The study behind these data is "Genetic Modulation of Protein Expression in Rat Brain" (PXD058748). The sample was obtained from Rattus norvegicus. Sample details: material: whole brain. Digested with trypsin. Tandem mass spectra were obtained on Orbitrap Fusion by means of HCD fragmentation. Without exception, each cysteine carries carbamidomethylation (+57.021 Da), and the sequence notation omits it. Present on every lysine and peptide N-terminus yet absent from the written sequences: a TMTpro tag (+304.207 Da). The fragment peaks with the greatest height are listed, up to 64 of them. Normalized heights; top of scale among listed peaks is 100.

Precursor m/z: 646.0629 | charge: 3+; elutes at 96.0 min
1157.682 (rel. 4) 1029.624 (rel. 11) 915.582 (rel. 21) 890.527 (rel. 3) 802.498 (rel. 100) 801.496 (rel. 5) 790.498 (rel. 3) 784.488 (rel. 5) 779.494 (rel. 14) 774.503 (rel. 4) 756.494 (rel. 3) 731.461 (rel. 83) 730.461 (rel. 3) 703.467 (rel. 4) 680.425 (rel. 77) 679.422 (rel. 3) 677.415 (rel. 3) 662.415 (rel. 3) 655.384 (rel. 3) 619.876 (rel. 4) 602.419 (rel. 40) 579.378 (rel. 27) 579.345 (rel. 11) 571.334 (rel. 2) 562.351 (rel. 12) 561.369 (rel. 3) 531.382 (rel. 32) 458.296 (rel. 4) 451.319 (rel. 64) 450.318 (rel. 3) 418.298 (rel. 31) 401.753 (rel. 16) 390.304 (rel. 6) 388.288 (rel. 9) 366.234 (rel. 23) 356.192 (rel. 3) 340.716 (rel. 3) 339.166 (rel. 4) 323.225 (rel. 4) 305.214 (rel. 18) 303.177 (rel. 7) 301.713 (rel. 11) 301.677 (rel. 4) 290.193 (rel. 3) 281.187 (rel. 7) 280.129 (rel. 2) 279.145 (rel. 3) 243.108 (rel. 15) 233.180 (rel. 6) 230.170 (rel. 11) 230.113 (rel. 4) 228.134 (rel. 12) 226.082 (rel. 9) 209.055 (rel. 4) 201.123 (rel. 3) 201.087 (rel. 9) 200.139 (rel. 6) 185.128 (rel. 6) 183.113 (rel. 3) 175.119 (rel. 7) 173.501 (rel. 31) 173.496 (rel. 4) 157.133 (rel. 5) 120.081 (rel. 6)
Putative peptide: LLAEALNQVTQK (near certain)
Chemical formula: C74[13C]14H152N18[15N]4O25; Theoretical neutral mass: 1935.1650 Da; Explained intensity: 75%; Protein match: Protein kinase C delta type (Prkcd, P09215); Protein's organism: Rattus norvegicus; Observed mass: 1935.167 Da; Stretches of unproven order: none
Peak labels: 157.133 -> int(LA-CO) | 183.113 -> int(VT-H2O) | 185.128 -> int(LA) | 200.139 -> int(LN-CO) | 201.087 -> int(AE) | 201.123 -> int(VT) | 228.134 -> int(LN) | 230.113 -> int(TQ) | 243.108 -> int(NQ) | 290.193 -> y2^2+ | 305.214 -> tag ion | 340.716 -> y3^2+ | 356.192 -> int(LNQ) | 390.304 -> a1 | 418.298 -> b1 | 451.319 -> y1 | 531.382 -> b2 | 561.369 -> y2-H2O | 562.351 -> y2-NH3 | 579.378 -> y2 | 602.419 -> b3 | 662.415 -> y3-H2O | 680.425 -> y3 | 703.467 -> a4 | 731.461 -> b4 | 774.503 -> a5 | 779.494 -> y4 | 784.488 -> b5-H2O | 802.498 -> b5 | 890.527 -> y5-NH3 | 915.582 -> b6 | 1029.624 -> b7 | 1157.682 -> b8